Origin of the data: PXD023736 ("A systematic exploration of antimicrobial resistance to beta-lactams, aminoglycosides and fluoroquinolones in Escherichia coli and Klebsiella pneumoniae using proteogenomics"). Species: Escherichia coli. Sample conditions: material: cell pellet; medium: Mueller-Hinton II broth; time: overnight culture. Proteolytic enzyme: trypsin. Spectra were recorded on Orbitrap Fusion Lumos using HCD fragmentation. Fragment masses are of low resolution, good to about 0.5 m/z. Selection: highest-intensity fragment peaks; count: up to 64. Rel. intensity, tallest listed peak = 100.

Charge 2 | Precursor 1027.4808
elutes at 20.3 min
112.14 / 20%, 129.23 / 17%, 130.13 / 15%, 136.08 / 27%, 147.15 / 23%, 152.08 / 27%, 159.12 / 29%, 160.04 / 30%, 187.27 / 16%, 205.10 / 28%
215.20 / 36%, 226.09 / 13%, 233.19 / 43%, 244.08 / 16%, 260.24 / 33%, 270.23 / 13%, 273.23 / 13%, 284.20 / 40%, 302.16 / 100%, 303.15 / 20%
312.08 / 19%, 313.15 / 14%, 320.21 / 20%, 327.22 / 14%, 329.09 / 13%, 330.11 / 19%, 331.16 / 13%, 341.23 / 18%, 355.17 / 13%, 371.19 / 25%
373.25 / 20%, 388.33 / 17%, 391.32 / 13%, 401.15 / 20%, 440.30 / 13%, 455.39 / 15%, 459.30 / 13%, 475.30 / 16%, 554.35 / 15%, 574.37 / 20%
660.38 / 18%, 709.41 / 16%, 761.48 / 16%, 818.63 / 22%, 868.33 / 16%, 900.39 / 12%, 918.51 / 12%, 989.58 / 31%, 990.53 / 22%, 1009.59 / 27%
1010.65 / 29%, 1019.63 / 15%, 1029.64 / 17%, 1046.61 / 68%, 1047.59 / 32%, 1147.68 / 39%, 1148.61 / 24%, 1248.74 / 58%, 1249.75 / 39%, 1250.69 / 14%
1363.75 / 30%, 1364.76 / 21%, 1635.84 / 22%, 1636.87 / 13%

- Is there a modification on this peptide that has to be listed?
  Nope.

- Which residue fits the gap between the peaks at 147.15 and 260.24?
  Peak-to-peak difference 113.09; matches leucine or isoleucine (L/I), residue mass 113.08.

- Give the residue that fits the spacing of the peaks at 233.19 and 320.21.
  The distance between the peaks is 87.02, which fits the residue mass of serine (S), 87.03.

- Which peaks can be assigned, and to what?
  302.16 b3-H2O+; 1046.61 y9+; 1248.74 y11+; 233.19 b2+; 1147.68 y10+; 1249.75 y11+ M+1; 215.20 b2-H2O+; 260.24 y2+; 1047.59 y9+ M+1; 989.58 y8+; 1363.75 y12+; 205.10 a2+; 1148.61 y10+ M+1; 147.15 y1+; 818.63 y15++; 1635.84 y15+; 1364.76 y12+ M+1; 574.37 y10++; 320.21 b3+; 660.38 y5+; 129.23 y1-H2O+; 1029.64 y9-NH3+; 761.48 y6+; 391.32 a4+; 1636.87 y15+ M+1; 459.30 b5-NH3+

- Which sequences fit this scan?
  1) MTSVGSQDTTGPMTRDELK, 0.99

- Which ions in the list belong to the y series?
  y1, y2, y5, y6, y8, y9, y10, y11, y12 and y15.

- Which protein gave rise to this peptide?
  Aconitate hydratase B (acnB, P36683), residues 408 to 426.